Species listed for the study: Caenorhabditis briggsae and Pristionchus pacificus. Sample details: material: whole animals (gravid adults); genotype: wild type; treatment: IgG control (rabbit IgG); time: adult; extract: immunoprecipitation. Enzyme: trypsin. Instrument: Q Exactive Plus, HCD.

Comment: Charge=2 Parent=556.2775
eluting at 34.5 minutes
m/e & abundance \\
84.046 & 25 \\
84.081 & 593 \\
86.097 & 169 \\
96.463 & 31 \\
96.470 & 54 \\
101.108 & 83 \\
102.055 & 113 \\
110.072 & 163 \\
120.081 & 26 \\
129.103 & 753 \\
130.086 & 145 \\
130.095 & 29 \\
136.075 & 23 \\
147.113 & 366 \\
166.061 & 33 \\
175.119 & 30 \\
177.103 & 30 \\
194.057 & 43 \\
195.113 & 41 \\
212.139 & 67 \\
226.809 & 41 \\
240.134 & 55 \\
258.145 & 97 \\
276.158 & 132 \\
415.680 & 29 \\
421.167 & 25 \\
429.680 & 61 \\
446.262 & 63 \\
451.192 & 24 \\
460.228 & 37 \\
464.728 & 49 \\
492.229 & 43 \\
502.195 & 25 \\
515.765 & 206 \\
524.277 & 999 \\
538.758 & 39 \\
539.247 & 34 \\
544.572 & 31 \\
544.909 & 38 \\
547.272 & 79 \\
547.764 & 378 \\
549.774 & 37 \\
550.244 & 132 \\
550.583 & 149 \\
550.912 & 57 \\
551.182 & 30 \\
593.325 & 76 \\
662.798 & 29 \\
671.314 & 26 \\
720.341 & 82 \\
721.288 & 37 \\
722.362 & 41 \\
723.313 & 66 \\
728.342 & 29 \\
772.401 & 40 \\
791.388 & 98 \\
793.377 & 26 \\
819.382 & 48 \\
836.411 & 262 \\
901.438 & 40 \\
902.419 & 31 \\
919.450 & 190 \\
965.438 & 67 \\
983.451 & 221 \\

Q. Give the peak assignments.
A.
m/z 524.28: precursor-CH4SO²⁺
m/z 129.10: y1-H2O
m/z 84.08: immonium K-NH3
m/z 547.76: precursor-NH3²⁺
m/z 147.11: y1
m/z 983.45: y8
m/z 919.45: y8-CH4SO
m/z 86.10: immonium L/I
m/z 130.09: y1-NH3
m/z 276.16: y2
m/z 102.06: immonium E
m/z 258.15: y2-H2O
m/z 101.11: a1
m/z 547.27: precursor-H2O²⁺
m/z 593.33: y5
m/z 212.14: b2-CH4SO
m/z 965.44: b8
m/z 723.31: b6
m/z 446.26: y4
m/z 819.38: b7-NH3
m/z 492.23: y8²⁺
m/z 722.36: y6
m/z 901.44: b8-CH4SO
m/z 772.40: b7-CH4SO
m/z 460.23: y8-CH4SO²⁺
m/z 120.08: immonium F
m/z 84.05: immonium E-H2O
m/z 502.20: b4-NH3

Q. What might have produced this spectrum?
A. KM(ox)NEFGLEK
ID confidence: 0.99